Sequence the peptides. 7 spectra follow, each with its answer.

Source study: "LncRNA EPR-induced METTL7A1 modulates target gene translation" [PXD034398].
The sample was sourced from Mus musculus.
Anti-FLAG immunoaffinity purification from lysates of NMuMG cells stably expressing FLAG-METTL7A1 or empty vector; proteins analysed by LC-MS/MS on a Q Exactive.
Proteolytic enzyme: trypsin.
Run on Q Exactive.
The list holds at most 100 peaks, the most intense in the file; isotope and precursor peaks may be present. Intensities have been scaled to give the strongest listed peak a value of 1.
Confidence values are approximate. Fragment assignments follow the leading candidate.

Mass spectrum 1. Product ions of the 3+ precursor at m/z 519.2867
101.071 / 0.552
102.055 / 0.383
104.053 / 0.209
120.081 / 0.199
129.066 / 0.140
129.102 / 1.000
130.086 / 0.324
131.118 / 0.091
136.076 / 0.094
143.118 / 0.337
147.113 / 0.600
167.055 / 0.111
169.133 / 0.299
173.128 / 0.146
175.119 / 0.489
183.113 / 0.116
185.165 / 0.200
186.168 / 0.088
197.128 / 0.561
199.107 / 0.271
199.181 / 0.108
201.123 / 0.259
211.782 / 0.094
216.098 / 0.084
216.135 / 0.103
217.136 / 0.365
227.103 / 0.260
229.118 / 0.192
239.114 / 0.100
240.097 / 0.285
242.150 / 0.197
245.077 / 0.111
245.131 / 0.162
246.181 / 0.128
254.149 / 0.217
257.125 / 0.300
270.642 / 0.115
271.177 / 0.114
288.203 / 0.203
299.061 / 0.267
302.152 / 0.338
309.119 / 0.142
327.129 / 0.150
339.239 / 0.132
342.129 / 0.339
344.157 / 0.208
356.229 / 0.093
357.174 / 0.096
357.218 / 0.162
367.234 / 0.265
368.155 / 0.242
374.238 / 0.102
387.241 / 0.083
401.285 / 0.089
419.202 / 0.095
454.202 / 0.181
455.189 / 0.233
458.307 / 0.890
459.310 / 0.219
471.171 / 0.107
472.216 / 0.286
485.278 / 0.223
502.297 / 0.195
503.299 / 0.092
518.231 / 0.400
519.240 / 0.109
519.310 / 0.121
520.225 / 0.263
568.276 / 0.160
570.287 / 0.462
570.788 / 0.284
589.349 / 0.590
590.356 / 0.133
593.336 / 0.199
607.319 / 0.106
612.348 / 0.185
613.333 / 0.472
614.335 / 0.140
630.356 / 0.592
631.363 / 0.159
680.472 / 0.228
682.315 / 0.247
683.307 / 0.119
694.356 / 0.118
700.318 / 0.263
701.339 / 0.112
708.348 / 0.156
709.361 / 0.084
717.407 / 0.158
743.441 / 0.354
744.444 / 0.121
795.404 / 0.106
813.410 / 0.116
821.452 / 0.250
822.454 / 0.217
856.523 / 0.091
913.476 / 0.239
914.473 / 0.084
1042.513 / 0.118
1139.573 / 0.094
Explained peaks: [(147.113, "y1"), (246.181, "y2"), (374.238, "y3"), (502.297, "y4"), (630.356, "y5"), (743.441, "y6"), (856.523, "y7"), (216.098, "b2"), (344.157, "b3"), (472.216, "b4"), (700.318, "b6"), (813.410, "b7"), (129.102, "y1-H2O"), (130.086, "y1-NH3"), (356.229, "y3-H2O"), (357.218, "y3-NH3"), (485.278, "y4-NH3"), (613.333, "y5-NH3"), (327.129, "b3-NH3"), (454.202, "b4-H2O"), (455.189, "b4-NH3"), (568.276, "b5-NH3"), (682.315, "b6-H2O"), (683.307, "b6-NH3"), (795.404, "b7-H2O"), (101.071, "a1"), (357.174, "internal QLD"), (503.299, "y4 iso1"), (614.335, "y5-NH3 iso1"), (631.363, "y5 iso1"), (744.444, "y6 iso1")]
Top hit: QSQQLDLLQQQVK
How sure: 99%
PTMs: none; Species: Mus musculus

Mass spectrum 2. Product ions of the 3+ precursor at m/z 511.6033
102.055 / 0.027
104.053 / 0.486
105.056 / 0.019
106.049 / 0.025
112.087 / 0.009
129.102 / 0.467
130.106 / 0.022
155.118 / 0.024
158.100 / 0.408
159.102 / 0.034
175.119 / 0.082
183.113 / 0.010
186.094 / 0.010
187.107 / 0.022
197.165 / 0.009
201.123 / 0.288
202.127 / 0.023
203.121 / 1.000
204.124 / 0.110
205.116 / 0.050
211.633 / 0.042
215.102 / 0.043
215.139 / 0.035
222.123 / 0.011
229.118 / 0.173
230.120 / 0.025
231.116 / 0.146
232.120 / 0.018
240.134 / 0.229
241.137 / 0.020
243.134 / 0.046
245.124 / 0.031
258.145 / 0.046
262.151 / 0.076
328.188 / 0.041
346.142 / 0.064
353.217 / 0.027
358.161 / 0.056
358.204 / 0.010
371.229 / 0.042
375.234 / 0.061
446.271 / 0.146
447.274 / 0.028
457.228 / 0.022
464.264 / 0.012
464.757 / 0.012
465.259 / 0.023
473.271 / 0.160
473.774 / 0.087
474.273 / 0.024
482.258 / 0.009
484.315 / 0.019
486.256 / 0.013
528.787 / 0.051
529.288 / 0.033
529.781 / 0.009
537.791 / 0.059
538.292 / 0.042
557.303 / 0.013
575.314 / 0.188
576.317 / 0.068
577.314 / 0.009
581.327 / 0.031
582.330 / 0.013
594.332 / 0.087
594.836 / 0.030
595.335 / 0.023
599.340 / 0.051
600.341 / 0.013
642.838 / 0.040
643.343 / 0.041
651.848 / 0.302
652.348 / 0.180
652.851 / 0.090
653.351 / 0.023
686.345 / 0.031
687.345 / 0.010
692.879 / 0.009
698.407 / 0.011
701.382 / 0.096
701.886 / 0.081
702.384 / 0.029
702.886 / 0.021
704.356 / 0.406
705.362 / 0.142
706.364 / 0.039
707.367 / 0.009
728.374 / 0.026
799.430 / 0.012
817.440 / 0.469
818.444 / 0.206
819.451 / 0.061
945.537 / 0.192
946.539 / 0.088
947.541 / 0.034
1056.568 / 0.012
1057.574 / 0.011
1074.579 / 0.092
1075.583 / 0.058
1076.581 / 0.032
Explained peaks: [(175.119, "y1"), (262.151, "y2"), (375.234, "y3"), (446.271, "y4"), (575.314, "y5"), (704.356, "y6"), (817.440, "y7"), (945.537, "y8"), (473.271, "y8²⁺"), (1074.579, "y9"), (537.791, "y9²⁺"), (594.332, "y10²⁺"), (651.848, "y11²⁺"), (701.382, "y12²⁺"), (231.116, "b2"), (346.142, "b3"), (245.124, "y2-NH3"), (358.204, "y3-NH3"), (557.303, "y5-H2O"), (686.345, "y6-H2O"), (799.430, "y7-H2O"), (464.264, "y8-H2O²⁺"), (464.757, "y8-NH3²⁺"), (1056.568, "y9-H2O"), (528.787, "y9-H2O²⁺"), (642.838, "y11-H2O²⁺"), (203.121, "a2"), (183.113, "internal LS-H2O"), (187.107, "internal VD-CO"), (201.123, "internal LS"), (215.102, "internal VD"), (215.139, "internal LE-CO"), (229.118, "internal DL"), (240.134, "internal EK-H2O"), (243.134, "internal LE"), (258.145, "internal EK"), (328.188, "internal VDL"), (353.217, "internal LEK-H2O"), (358.161, "internal DLE"), (371.229, "internal LEK"), (457.228, "internal VDLE"), (484.315, "internal LEKL"), (486.256, "internal DLEK"), (102.055, "imm E"), (104.053, "imm M"), (112.087, "imm R-NH3"), (105.056, "imm M iso1"), (202.127, "internal LS iso1"), (204.124, "a2 iso1"), (230.120, "internal DL iso1"), (232.120, "b2 iso1"), (241.137, "internal EK-H2O iso1"), (447.274, "y4 iso1"), (473.774, "y8²⁺ iso1"), (474.273, "y8²⁺ iso2"), (529.288, "y9-H2O²⁺ iso1"), (538.292, "y9²⁺ iso1"), (576.317, "y5 iso1"), (577.314, "y5 iso2"), (594.836, "y10²⁺ iso1"), (595.335, "y10²⁺ iso2"), (643.343, "y11-H2O²⁺ iso1"), (652.348, "y11²⁺ iso1"), (652.851, "y11²⁺ iso2"), (653.351, "y11²⁺ iso3"), (687.345, "y6-H2O iso1"), (701.886, "y12²⁺ iso1"), (702.384, "y12²⁺ iso2"), (702.886, "y12²⁺ iso3"), (705.362, "y6 iso1"), (706.364, "y6 iso2"), (707.367, "y6 iso3"), (818.444, "y7 iso1"), (819.451, "y7 iso2"), (946.539, "y8 iso1"), (947.541, "y8 iso2"), (1057.574, "y9-H2O iso1"), (1075.583, "y9 iso1"), (1076.581, "y9 iso2")]
Top hit: MVDLEKLEEALSR
How sure: 99%
PTMs: none; Species: Mus musculus

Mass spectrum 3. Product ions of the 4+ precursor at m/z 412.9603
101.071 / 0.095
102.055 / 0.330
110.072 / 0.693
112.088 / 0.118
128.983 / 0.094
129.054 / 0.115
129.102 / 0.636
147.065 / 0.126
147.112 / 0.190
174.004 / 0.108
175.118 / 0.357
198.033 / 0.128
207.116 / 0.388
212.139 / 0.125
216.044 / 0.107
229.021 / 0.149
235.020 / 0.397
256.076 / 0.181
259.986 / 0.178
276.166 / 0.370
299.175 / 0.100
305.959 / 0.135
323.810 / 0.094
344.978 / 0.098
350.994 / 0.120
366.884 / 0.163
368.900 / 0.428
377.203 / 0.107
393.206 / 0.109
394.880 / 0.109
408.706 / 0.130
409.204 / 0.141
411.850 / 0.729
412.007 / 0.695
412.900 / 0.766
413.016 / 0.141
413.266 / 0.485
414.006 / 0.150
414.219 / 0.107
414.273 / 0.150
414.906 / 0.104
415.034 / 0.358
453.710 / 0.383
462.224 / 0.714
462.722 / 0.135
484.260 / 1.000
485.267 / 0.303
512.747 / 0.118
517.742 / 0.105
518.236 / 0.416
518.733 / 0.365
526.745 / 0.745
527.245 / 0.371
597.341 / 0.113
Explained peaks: [(175.118, "y1"), (276.166, "y2"), (207.116, "y3²⁺"), (484.260, "y4"), (597.341, "y5"), (299.175, "y5²⁺"), (462.224, "b8²⁺"), (526.745, "b9²⁺"), (453.710, "b8-NH3²⁺"), (517.742, "b9-H2O²⁺"), (518.236, "b9-NH3²⁺"), (408.706, "precursor-NH3⁴⁺"), (101.071, "imm Q"), (102.055, "imm E"), (110.072, "imm H"), (112.088, "imm R-NH3"), (462.722, "b8²⁺ iso1"), (485.267, "y4 iso1"), (518.733, "b9-NH3²⁺ iso1"), (527.245, "b9²⁺ iso1")]
Top hit: KRHQSDGNEIAHTR
How sure: 90%
PTMs: none; Species: Mus musculus

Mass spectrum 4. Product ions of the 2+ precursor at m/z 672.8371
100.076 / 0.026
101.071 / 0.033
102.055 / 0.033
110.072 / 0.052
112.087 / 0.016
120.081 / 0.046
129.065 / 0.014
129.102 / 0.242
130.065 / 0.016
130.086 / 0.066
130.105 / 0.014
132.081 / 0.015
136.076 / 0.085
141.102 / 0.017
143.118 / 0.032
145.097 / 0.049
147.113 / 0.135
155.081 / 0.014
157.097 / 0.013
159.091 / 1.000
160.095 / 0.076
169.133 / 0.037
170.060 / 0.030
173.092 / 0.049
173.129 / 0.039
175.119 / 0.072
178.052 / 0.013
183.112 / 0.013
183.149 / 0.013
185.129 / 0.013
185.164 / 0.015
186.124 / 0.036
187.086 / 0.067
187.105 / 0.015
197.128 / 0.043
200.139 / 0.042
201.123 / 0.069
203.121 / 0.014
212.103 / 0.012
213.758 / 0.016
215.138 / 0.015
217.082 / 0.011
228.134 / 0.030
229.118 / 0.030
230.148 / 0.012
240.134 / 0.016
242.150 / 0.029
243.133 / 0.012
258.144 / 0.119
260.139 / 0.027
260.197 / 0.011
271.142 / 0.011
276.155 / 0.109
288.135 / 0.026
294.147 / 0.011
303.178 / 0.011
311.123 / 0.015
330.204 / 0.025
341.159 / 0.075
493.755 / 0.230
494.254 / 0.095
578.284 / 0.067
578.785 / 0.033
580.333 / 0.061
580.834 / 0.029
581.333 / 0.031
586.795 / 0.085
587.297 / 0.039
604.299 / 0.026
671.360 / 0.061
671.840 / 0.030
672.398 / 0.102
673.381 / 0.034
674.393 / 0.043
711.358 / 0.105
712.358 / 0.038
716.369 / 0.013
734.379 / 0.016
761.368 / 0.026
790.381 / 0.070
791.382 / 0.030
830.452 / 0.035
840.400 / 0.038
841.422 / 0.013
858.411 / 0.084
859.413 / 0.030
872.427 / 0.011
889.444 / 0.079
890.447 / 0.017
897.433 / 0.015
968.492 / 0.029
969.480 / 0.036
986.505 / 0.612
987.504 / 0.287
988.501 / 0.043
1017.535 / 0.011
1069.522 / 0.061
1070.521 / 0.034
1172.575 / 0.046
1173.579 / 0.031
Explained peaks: [(147.113, "y1"), (276.155, "y2"), (604.299, "y5"), (790.381, "y6"), (889.444, "y7"), (986.505, "y8"), (493.755, "y8²⁺"), (1172.575, "y9"), (586.795, "y9²⁺"), (173.092, "b2"), (1069.522, "b9"), (129.102, "y1-H2O"), (130.086, "y1-NH3"), (258.144, "y2-H2O"), (294.147, "y5-NH3²⁺"), (872.427, "y7-NH3"), (968.492, "y8-H2O"), (969.480, "y8-NH3"), (578.284, "y9-NH3²⁺"), (155.081, "b2-H2O"), (341.159, "b3-H2O"), (145.097, "a2"), (169.133, "internal PV-CO"), (197.128, "internal PV"), (260.139, "internal TW-CO"), (288.135, "internal TW"), (711.358, "internal PVWRGD"), (102.055, "imm E"), (112.087, "imm R-NH3"), (159.091, "imm W"), (130.105, "y1-H2O iso1"), (160.095, "imm W iso1"), (494.254, "y8²⁺ iso1"), (578.785, "y9-NH3²⁺ iso1"), (587.297, "y9²⁺ iso1"), (712.358, "internal PVWRGD iso1"), (791.382, "y6 iso1"), (890.447, "y7 iso1"), (987.504, "y8 iso1"), (988.501, "y8 iso2"), (1070.521, "b9 iso1"), (1173.579, "y9 iso1")]
Top hit: ATWPVWRGDEK
How sure: 99%
PTMs: none; Species: Mus musculus

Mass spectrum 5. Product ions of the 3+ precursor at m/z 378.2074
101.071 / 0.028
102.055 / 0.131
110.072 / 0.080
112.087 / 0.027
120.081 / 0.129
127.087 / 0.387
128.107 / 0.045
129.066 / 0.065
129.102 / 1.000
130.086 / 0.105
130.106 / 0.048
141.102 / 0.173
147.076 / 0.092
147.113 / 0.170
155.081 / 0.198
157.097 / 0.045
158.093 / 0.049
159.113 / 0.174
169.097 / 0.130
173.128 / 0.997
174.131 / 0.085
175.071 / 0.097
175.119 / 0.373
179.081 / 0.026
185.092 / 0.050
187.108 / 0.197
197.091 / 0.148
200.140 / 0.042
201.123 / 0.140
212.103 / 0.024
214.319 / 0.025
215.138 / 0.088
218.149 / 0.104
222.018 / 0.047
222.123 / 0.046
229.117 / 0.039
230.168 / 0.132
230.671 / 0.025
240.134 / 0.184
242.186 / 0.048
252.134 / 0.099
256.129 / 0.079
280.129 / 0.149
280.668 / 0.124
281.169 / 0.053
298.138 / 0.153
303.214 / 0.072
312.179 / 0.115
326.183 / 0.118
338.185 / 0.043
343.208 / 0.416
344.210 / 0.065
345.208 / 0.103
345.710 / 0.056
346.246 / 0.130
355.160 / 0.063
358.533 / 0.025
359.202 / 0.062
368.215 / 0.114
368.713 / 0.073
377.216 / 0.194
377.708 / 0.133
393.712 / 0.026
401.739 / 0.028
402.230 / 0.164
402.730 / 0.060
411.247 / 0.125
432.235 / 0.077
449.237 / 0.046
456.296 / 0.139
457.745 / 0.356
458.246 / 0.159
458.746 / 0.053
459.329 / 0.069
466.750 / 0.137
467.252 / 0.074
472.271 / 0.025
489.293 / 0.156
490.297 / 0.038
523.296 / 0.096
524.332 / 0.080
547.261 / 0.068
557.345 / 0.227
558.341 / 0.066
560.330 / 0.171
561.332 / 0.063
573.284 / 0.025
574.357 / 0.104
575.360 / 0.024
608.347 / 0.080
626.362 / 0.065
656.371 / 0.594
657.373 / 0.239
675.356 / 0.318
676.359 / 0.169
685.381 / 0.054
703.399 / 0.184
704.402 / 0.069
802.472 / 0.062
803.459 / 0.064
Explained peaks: [(147.113, "y1"), (303.214, "y2"), (489.293, "y3"), (560.330, "y4"), (280.668, "y4²⁺"), (675.356, "y5"), (338.185, "y5²⁺"), (803.459, "y6"), (402.230, "y6²⁺"), (466.750, "y7²⁺"), (523.296, "y8²⁺"), (201.123, "b2"), (573.284, "b5"), (129.102, "y1-H2O"), (130.086, "y1-NH3"), (472.271, "y3-NH3"), (393.712, "y6-NH3²⁺"), (457.745, "y7-H2O²⁺"), (173.128, "a2"), (102.055, "imm E"), (112.087, "imm R-NH3"), (130.106, "y1-H2O iso1"), (174.131, "a2 iso1"), (281.169, "y4²⁺ iso1"), (402.730, "y6²⁺ iso1"), (458.246, "y7-H2O²⁺ iso1"), (458.746, "y7-H2O²⁺ iso2"), (467.252, "y7²⁺ iso1"), (490.297, "y3 iso1"), (561.332, "y4 iso1"), (676.359, "y5 iso1")]
Top hit: SLEKDAWRK
How sure: 99%
PTMs: none; Species: Mus musculus

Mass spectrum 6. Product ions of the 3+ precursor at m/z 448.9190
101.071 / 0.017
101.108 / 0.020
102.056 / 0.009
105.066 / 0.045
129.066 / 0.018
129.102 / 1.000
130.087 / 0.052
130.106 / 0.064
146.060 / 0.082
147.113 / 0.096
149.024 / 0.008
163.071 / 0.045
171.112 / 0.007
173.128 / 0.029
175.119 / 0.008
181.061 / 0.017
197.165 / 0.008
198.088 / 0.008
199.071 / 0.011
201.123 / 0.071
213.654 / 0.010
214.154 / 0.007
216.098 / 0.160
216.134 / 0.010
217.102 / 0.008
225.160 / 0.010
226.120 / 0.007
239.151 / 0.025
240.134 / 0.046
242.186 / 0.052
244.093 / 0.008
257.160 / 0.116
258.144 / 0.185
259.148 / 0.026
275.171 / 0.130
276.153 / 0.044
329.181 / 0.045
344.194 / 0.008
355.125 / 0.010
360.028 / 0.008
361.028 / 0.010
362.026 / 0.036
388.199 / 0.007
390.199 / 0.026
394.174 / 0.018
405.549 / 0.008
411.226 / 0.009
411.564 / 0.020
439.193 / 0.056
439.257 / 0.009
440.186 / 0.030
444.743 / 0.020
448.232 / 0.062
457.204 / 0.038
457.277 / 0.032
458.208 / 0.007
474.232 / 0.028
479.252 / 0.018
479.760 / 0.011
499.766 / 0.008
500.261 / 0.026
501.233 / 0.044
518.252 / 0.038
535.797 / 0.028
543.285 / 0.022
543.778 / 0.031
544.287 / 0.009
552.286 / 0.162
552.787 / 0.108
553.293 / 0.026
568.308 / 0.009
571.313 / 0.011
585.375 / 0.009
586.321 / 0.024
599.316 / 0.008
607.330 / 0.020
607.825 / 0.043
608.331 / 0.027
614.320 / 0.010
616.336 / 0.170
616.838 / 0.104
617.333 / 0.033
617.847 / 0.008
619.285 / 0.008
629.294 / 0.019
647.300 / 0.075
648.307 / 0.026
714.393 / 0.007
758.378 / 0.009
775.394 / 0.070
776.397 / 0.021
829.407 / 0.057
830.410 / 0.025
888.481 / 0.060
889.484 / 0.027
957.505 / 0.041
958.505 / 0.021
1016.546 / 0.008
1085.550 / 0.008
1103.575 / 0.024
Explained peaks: [(147.113, "y1"), (275.171, "y2"), (390.199, "y3"), (518.252, "y4"), (647.300, "y5"), (775.394, "y6"), (388.199, "y6²⁺"), (888.481, "y7"), (444.743, "y7²⁺"), (1016.546, "y8"), (1103.575, "y9"), (552.286, "y9²⁺"), (616.336, "y10²⁺"), (411.226, "y10³⁺"), (242.186, "b2"), (457.277, "b4"), (535.797, "b9²⁺"), (129.102, "y1-H2O"), (130.087, "y1-NH3"), (257.160, "y2-H2O"), (258.144, "y2-NH3"), (501.233, "y4-NH3"), (629.294, "y5-H2O"), (758.378, "y6-NH3"), (499.766, "y8-H2O²⁺"), (500.261, "y8-NH3²⁺"), (1085.550, "y9-H2O"), (543.285, "y9-H2O²⁺"), (543.778, "y9-NH3²⁺"), (607.330, "y10-H2O²⁺"), (607.825, "y10-NH3²⁺"), (225.160, "b2-NH3"), (329.181, "internal SQL"), (344.194, "internal KSQ"), (101.071, "imm Q"), (101.108, "imm K"), (102.056, "imm E"), (130.106, "y1-H2O iso1"), (259.148, "y2-NH3 iso1"), (552.787, "y9²⁺ iso1"), (553.293, "y9²⁺ iso2"), (608.331, "y10-NH3²⁺ iso1"), (616.838, "y10²⁺ iso1"), (617.333, "y10²⁺ iso2"), (648.307, "y5 iso1"), (776.397, "y6 iso1"), (889.484, "y7 iso1")]
Top hit: IKSQLKEQDQK
How sure: 99%
PTMs: none; Species: Mus musculus

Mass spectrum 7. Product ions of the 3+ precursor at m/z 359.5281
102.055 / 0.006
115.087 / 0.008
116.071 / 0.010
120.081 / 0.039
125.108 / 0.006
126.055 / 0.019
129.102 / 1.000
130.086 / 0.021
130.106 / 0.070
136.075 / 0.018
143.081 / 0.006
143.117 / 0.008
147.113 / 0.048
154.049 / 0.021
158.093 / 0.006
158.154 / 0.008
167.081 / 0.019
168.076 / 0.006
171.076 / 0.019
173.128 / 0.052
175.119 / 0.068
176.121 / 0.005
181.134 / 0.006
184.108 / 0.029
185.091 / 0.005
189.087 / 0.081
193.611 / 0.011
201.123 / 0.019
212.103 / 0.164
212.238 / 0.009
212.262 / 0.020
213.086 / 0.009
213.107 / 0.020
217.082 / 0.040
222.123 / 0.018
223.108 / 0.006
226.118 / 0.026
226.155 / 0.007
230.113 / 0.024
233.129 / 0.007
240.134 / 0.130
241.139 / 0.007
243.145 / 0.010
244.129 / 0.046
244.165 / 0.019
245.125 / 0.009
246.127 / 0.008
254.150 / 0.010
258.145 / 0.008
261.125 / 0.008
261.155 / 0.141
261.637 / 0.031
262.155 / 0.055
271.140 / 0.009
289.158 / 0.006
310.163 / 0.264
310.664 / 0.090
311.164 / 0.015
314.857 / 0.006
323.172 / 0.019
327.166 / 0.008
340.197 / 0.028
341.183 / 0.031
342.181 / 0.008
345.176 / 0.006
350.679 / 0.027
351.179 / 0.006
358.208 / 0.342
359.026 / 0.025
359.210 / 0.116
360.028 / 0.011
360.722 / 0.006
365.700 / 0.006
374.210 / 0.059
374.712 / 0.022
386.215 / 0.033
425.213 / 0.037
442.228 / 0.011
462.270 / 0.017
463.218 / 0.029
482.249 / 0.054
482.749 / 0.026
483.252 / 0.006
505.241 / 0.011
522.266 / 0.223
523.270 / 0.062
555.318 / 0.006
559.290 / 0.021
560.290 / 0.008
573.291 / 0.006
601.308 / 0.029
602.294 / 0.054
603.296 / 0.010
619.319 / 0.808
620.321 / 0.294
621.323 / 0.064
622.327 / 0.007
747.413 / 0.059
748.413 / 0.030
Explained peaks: [(175.119, "y1"), (425.213, "y3"), (522.266, "y4"), (261.637, "y4²⁺"), (619.319, "y5"), (310.163, "y5²⁺"), (747.413, "y6"), (374.210, "y6²⁺"), (482.249, "y8²⁺"), (201.123, "b2"), (555.318, "b5"), (158.093, "y1-NH3"), (245.125, "y2-NH3"), (505.241, "y4-NH3"), (601.308, "y5-H2O"), (602.294, "y5-NH3"), (365.700, "y6-NH3²⁺"), (173.128, "a2"), (189.087, "internal SE-CO"), (217.082, "internal SE"), (226.155, "internal KP"), (233.129, "internal PY-CO"), (240.134, "internal EK-H2O"), (258.145, "internal EK"), (261.125, "internal PY"), (327.166, "internal SEK-H2O"), (345.176, "internal SEK"), (442.228, "internal SEKP"), (102.055, "imm E"), (136.075, "imm Y"), (176.121, "y1 iso1"), (241.139, "internal EK-H2O iso1"), (310.664, "y5²⁺ iso1"), (311.164, "y5²⁺ iso2"), (374.712, "y6²⁺ iso1"), (482.749, "y8²⁺ iso1"), (483.252, "y8²⁺ iso2"), (523.270, "y4 iso1"), (603.296, "y5-NH3 iso1"), (620.321, "y5 iso1"), (621.323, "y5 iso2"), (622.327, "y5 iso3"), (748.413, "y6 iso1")]
Top hit: LSEKPPYSR
How sure: 99%
PTMs: none; Species: Mus musculus